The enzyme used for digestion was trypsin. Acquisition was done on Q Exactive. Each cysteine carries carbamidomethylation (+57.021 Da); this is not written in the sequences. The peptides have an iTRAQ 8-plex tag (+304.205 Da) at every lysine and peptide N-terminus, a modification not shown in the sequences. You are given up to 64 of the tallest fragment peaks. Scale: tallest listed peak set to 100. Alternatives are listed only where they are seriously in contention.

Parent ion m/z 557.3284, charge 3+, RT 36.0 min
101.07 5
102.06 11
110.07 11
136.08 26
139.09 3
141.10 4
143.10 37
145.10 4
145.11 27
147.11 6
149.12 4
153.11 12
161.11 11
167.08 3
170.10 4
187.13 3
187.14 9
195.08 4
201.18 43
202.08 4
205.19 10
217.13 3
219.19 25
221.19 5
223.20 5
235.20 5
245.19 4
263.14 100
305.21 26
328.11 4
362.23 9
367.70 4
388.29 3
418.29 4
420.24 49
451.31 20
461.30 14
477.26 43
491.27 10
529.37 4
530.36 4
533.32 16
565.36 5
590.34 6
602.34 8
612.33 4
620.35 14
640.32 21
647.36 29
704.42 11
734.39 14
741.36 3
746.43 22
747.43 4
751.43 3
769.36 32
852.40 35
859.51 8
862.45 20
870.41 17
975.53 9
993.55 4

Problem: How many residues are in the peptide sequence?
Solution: The peptide is 9 residues long.

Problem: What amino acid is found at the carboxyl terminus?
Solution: Phenylalanine (F).

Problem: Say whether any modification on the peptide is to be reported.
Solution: The answer is no.

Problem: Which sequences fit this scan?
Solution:
1. DLSNQLKPF (0.99)

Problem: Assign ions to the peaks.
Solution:
- y2+, 263.14
- b1+, 420.24
- whole tag, 305.21
- b5+, 862.45
- b2+, 533.32
- b4+, 734.39
- b3+, 620.35
- b7++, 704.42
- b6+, 975.53
- b3-H2O+, 602.34
- Imm-Q, 101.07

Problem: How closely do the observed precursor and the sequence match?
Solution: Calculated m/z 557.3293 implies an error of -1.6 ppm.

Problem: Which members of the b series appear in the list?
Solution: b1, b2, b3, b4, b5, b6 and b7.